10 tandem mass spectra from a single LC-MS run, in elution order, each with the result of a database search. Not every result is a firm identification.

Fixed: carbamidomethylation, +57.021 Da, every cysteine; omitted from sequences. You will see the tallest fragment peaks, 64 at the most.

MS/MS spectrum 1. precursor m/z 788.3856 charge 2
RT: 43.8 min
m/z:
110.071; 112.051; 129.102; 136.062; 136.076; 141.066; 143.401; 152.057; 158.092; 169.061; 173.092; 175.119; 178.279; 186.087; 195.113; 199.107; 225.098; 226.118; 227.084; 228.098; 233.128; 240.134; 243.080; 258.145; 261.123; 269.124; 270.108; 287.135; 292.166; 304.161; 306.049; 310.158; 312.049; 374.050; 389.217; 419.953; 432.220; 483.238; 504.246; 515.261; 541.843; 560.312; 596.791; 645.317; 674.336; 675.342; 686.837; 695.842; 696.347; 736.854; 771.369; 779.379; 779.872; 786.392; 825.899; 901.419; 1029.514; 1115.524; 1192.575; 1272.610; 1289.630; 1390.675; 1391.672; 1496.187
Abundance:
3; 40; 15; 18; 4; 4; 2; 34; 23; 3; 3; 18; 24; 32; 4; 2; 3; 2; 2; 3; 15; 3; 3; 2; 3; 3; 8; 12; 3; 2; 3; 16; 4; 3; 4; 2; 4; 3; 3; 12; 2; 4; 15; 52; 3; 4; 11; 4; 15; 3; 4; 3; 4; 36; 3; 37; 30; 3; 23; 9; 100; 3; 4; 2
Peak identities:
immonium Y 136.076
a2 158.092
b2-NH3 169.061
internal-AT 173.092
y1 175.119
b2 186.087
internal-TP 199.107
internal-PY-CO 233.128
internal-PY 261.123
b3-H2O 269.124
b3-NH3 270.108
b3 287.135
internal-YK 292.166
y2 304.161
internal-PYK 389.217
y3 432.220
internal-K[+226.0776]Q 483.238
internal-PYKD 504.246
y6^2 515.261
y7^2 596.791
y8^2 645.317
b6 675.342
y9-H2O^2 686.837
y9^2 695.842
precursor-H2O^2 779.379
precursor-NH3^2 779.872
y4 786.392
y5 901.419
y6 1029.514
y7 1192.575
b9 1272.610
y8 1289.630
y9 1390.675
y9 isotope 1391.672
Likeliest peptide: NATPYKDK[+226.0776]QER (good)

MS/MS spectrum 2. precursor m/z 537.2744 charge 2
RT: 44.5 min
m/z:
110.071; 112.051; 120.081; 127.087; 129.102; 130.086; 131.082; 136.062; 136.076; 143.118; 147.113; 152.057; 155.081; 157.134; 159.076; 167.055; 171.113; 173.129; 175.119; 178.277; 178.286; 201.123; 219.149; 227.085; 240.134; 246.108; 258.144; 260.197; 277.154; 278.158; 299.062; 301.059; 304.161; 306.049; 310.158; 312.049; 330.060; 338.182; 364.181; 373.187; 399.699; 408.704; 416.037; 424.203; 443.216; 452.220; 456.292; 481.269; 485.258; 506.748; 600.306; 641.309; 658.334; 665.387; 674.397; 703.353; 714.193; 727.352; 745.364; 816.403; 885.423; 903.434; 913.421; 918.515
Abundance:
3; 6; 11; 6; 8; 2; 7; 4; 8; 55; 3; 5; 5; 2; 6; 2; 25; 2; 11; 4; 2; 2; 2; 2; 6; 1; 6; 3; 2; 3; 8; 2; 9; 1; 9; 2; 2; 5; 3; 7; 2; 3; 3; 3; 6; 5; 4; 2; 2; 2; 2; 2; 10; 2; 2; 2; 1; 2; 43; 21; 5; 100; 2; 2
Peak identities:
internal-SA-CO 131.082
a2 143.118
internal-SA 159.076
b2 171.113
y1 175.119
b3-H2O 240.134
internal-SAS 246.108
b3 258.144
y2 304.161
y4-H2O^2 364.181
y4^2 373.187
y5-H2O^2 399.699
y5^2 408.704
y6-H2O^2 443.216
y6^2 452.220
y3-NH3 641.309
y3 658.334
y4-H2O 727.352
y4 745.364
y5 816.403
y6-H2O 885.423
y6 903.434
Likeliest peptide: AVSASK[+226.0776]ER (good)

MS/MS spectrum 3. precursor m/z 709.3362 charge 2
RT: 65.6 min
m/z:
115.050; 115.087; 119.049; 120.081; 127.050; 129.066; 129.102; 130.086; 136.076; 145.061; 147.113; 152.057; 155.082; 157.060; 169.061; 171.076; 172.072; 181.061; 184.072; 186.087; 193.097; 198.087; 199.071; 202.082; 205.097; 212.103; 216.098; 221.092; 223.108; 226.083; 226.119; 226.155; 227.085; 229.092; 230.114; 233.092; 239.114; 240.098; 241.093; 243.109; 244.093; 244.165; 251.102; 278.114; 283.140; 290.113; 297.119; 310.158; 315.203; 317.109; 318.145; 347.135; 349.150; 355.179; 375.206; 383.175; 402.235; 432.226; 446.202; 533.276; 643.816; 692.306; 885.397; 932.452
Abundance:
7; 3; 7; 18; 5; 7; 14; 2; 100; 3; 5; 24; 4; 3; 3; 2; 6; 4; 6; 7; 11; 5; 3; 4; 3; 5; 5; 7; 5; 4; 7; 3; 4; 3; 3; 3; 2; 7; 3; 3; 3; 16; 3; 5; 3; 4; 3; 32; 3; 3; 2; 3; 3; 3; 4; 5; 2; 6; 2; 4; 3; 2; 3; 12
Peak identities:
y1-H2O 129.102
y1-NH3 130.086
y1 147.113
y2-H2O 226.155
y2 244.165
y3 315.203
y4 402.235
y5 533.276
y10^2 643.816
b6 885.397
y9 932.452
Likeliest peptide: MK[+226.0776]GNLDMSAPK (tentative)

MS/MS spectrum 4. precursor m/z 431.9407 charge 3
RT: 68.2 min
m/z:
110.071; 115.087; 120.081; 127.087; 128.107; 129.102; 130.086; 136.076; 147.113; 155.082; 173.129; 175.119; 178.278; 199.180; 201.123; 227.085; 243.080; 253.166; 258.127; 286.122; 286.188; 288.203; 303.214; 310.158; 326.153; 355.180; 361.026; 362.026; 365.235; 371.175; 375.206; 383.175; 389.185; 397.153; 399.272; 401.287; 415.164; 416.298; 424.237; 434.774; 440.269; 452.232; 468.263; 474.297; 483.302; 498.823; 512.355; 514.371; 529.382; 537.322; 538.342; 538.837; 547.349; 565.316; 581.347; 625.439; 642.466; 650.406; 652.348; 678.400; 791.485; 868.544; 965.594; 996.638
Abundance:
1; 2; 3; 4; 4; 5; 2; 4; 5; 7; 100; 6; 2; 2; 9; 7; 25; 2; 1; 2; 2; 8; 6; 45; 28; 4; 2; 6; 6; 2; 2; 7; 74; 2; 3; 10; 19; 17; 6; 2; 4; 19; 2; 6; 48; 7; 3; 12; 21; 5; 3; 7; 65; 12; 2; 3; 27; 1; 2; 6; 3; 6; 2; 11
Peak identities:
y1-H2O 129.102
y1-NH3 130.086
y1 147.113
a2 173.129
b2 201.123
y2-NH3 286.188
y2 303.214
y7^3 365.235
y3-NH3 399.272
y3 416.298
internal-PK[+226.0776]-CO 424.237
internal-K[+226.0776]I-CO 440.269
internal-PK[+226.0776] 452.232
internal-K[+226.0776]I 468.263
y6^2 498.823
y4-NH3 512.355
y4 529.382
y7-NH3^2 538.837
y7^2 547.349
internal-LPK[+226.0776] 565.316
internal-K[+226.0776]II 581.347
y5-NH3 625.439
y5 642.466
b4 652.348
internal-LPK[+226.0776]I 678.400
internal-PK[+226.0776]IIL 791.485
y6 996.638
Likeliest peptide: SLPK[+226.0776]IILRK (good)

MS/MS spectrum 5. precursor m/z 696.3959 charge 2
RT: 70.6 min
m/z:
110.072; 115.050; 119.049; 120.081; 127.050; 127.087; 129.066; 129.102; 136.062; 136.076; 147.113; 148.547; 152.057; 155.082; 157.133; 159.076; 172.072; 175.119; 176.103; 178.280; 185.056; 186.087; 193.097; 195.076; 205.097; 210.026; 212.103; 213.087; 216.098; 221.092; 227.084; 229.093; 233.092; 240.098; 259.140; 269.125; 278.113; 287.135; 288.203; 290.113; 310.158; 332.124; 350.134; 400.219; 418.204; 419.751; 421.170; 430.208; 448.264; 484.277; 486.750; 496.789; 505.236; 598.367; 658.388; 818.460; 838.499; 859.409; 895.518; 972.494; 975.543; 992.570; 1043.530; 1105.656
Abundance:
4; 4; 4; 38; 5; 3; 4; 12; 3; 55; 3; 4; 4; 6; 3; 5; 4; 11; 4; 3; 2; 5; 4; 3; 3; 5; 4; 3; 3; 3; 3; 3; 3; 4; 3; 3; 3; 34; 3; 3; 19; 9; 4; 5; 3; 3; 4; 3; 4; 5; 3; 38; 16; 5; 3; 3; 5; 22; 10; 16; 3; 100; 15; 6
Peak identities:
internal-PG-CO 127.087
internal-PG 155.082
b2 159.076
y1 175.119
internal-GQ 186.087
a3 259.140
b3-H2O 269.125
b3 287.135
y2 288.203
b4 400.219
y5^2 419.751
y6^2 448.264
y7^2 496.789
internal-PGPK[+226.0776]VL 818.460
y5 838.499
y6 895.518
y7-NH3 975.543
y7 992.570
y8 1105.656
Likeliest peptide: TGQLPGPK[+226.0776]VLR (good)

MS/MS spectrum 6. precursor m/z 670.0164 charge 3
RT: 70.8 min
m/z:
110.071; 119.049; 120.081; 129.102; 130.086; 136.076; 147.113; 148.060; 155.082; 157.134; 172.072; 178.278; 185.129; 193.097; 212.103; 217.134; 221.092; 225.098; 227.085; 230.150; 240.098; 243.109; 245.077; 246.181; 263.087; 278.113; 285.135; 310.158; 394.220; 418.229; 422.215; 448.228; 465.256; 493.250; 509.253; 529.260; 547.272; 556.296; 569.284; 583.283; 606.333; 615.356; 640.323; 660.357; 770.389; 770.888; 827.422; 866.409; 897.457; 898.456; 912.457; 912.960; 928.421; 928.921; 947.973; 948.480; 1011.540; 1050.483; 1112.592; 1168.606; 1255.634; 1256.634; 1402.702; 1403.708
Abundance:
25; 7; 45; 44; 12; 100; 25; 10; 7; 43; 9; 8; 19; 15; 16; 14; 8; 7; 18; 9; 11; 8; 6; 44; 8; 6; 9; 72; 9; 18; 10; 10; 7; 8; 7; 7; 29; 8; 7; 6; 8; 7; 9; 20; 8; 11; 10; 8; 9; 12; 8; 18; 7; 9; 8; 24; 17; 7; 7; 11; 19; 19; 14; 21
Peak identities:
immonium H 110.071
immonium F 120.081
y1-H2O 129.102
y1-NH3 130.086
y1 147.113
a2 157.134
b2 185.129
internal-AGN 243.109
y2 246.181
y4 418.229
internal-GNLH 422.215
internal-GPK[+226.0776] 509.253
y5-H2O 529.260
y5 547.272
y8^2 556.296
b6 606.333
y6 660.357
y12^2 770.389
y12^2 isotope 770.888
internal-PK[+226.0776]IEGD 866.409
b9 897.457
y15^2 912.457
y16^2 947.973
y9 1168.606
y10 1255.634
y10 isotope 1256.634
y11 1402.702
y11 isotope 1403.708
Likeliest peptide: LAGNLHFSGPK[+226.0776]IEGDVK (good)

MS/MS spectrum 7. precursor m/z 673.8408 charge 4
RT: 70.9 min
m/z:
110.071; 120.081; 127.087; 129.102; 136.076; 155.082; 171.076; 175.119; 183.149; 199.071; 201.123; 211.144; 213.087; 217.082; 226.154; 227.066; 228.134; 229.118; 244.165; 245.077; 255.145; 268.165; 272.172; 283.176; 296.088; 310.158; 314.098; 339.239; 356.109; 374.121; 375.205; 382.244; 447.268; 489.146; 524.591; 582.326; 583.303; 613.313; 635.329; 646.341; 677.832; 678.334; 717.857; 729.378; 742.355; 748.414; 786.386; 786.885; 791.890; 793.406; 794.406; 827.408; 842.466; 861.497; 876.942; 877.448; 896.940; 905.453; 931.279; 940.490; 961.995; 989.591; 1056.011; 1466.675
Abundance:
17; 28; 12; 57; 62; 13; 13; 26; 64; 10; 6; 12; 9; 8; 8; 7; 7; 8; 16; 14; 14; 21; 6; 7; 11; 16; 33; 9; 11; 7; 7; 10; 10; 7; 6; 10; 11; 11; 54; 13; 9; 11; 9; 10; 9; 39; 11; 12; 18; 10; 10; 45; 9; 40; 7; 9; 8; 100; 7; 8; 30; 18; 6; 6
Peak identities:
immonium H 110.071
a2 127.087
y1-H2O 129.102
b2 155.082
y2-H2O 226.154
y2 244.165
b3 283.176
y3 375.205
b4 382.244
y11^3 524.591
b6 582.326
y7^2 583.303
y10^2 717.857
y4 729.378
y11^2 786.386
y11^2 isotope 786.885
b8 794.406
y12-NH3^2 827.408
y5 842.466
y16^2 1056.011
Likeliest peptide: GPKVEAPDVEVHGPDWHLK[+226.0776]MPK (good)

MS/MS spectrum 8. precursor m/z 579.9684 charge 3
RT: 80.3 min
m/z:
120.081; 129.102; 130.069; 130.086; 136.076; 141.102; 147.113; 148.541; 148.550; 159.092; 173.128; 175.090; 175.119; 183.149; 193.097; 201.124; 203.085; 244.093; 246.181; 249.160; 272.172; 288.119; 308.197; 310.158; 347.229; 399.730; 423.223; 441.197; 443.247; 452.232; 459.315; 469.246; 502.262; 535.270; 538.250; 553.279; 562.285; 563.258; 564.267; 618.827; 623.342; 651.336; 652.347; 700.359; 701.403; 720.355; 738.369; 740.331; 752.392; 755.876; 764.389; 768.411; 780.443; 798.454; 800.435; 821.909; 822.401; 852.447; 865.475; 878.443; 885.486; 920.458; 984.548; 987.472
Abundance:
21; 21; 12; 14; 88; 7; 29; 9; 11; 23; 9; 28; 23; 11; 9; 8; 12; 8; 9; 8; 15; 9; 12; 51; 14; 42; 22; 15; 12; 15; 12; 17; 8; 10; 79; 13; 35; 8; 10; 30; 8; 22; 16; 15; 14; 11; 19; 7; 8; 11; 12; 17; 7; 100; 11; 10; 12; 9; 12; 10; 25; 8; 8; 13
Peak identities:
y1-H2O 129.102
y1-NH3 130.086
y1 147.113
a2 175.090
b2 203.085
y2 246.181
internal-PPI 308.197
y3 347.229
y5^2 399.730
internal-PPID 423.223
internal-PIDD 441.197
y6^2 443.247
internal-PK[+226.0776]T-H2O 535.270
internal-PPIDD 538.250
internal-PK[+226.0776]T 553.279
internal-PPIDDL 651.336
internal-LSPK[+226.0776] 652.347
y4 701.403
b7 740.331
y12^2 768.411
y5-H2O 780.443
y5 798.454
y6 885.486
Likeliest peptide: MAPPIDDLSPK[+226.0776]TVK (good)

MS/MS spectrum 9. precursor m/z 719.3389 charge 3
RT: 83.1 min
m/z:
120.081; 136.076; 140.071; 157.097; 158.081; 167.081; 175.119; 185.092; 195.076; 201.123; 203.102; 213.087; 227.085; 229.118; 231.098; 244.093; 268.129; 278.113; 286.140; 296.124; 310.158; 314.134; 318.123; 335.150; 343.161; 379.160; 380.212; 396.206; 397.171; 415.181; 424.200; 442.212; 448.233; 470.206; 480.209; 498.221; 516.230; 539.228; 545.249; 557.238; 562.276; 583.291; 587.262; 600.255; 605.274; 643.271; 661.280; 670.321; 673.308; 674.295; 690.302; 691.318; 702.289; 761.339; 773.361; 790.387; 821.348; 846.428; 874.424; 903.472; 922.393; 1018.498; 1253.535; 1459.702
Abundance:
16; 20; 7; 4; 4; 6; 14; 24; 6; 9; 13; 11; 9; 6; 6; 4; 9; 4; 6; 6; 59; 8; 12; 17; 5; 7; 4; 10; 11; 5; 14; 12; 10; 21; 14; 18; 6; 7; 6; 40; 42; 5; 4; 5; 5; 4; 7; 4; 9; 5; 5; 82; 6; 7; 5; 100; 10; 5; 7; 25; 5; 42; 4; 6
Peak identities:
immonium Y 136.076
y1 175.119
internal-DI-CO 201.123
a2 203.102
b2-H2O 213.087
internal-DI 229.118
b2 231.098
internal-EN 244.093
b3-H2O 314.134
y2-NH3 318.123
y2 335.150
internal-VEN 343.161
b4-H2O 415.181
internal-SK[+226.0776]-H2O 424.200
internal-SK[+226.0776] 442.212
y3 448.233
internal-K[+226.0776]D 470.206
b5-H2O 516.230
internal-SK[+226.0776]D-H2O 539.228
y4-NH3 545.249
internal-SK[+226.0776]D 557.238
y4 562.276
internal-K[+226.0776]DI 583.291
internal-YSK[+226.0776]-H2O 587.262
internal-YSK[+226.0776] 605.274
internal-SK[+226.0776]DI 670.321
y5-H2O 673.308
y5-NH3 674.295
y5 691.318
y6-NH3 773.361
y6 790.387
y7 903.472
y8 1018.498
b9 1253.535
y10 1459.702
Likeliest peptide: ETTTTYSK[+226.0776]DIVENICR (good)

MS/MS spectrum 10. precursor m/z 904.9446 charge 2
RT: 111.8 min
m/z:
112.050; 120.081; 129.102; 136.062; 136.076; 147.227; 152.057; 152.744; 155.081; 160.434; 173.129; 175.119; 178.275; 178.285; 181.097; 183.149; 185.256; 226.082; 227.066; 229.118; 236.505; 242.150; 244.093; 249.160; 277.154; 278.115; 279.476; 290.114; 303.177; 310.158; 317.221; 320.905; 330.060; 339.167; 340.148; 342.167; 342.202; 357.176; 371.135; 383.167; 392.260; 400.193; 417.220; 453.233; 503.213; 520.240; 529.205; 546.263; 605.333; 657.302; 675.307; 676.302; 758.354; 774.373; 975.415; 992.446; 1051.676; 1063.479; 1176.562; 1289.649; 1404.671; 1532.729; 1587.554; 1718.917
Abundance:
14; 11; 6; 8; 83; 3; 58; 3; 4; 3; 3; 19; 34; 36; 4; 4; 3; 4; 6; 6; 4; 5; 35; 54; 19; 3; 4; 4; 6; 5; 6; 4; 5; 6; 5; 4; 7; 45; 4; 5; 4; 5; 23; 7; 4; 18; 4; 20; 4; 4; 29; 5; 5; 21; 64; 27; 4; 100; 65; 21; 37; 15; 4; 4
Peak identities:
immonium Y 136.076
y1 175.119
internal-DL 229.118
internal-LQ 242.150
internal-QD 244.093
a2 249.160
b2 277.154
internal-AW[+31.9898] 290.114
y2 303.177
internal-DLL 342.202
internal-LQD 357.176
y3-NH3 400.193
y3 417.220
b4-NH3 503.213
b4 520.240
y4 546.263
y5 675.307
y12-NH3^2 758.354
y6 774.373
y7-NH3 975.415
y7 992.446
y8 1063.479
y9 1176.562
y10 1289.649
y11 1404.671
y12 1532.729
Likeliest peptide: YLQDLLAW[+31.9898]VEENQR (good)

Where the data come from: Source organism: Mus musculus. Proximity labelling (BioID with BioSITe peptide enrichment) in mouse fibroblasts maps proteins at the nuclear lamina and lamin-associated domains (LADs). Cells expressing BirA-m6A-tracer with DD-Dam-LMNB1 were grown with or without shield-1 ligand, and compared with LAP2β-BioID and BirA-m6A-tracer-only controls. Digestion: trypsin. Mass spectrometer: LTQ Orbitrap. Fragmentation method: HCD.